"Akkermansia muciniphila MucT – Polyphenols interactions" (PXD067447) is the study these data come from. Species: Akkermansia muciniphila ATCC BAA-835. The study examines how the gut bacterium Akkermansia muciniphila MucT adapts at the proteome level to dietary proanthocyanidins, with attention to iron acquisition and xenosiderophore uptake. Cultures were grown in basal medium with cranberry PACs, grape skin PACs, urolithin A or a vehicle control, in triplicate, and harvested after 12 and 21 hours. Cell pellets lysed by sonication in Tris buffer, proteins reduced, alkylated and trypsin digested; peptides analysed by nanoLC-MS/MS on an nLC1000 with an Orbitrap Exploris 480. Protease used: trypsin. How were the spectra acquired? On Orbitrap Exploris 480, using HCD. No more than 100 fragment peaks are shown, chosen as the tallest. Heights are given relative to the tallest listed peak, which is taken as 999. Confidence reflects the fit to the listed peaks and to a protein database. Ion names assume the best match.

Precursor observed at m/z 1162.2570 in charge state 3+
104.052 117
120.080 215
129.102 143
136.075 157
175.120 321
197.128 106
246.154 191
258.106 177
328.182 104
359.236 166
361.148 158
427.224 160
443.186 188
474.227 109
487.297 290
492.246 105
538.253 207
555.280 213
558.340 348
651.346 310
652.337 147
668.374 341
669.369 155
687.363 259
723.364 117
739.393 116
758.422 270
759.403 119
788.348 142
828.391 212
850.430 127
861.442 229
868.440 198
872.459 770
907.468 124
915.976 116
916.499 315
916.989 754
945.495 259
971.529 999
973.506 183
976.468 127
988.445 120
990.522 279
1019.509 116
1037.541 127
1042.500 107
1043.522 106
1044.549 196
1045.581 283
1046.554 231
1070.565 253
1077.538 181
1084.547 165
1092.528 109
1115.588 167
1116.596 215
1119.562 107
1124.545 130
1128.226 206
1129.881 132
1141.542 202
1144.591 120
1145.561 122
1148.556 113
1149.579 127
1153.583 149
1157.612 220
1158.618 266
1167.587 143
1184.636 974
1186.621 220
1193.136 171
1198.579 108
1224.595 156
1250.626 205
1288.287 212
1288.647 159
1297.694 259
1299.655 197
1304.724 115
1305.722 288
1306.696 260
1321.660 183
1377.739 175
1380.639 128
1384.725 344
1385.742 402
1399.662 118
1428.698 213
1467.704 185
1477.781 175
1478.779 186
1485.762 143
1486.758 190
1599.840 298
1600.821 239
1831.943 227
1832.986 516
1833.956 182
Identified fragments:
- y1, 175.120
- y2, 246.154
- y3, 359.236
- y4, 487.297
- y5, 558.340
- y7, 758.422
- y8, 872.459
- y9, 971.529
- y11, 1184.636
- y15, 1599.840
- b5, 427.224
- b6, 555.280
- b7, 668.374
- b9, 868.440
- b10, 1042.500
- b12, 1198.579
- b13, 1299.655
- y6-H2O, 669.369
- y20-H2O++, 1084.547
- b6-NH3, 538.253
- b7-NH3, 651.346
- b9-H2O, 850.430
- b11-NH3, 1124.545
- imm(M), 104.052
Match: GIANAQIAEC[Propionamide]VGTVQEMVNTSINVVNAEAQLAR
ID confidence: 90%
Other candidates: n/a
Elemental formula: C145H246N44O51S2
Monoisotopic mass: 3483.7450 Da
Error: +1.2 ppm
Backbone bonds with an ion: 17 of 32
Neutral mass: 3483.749 Da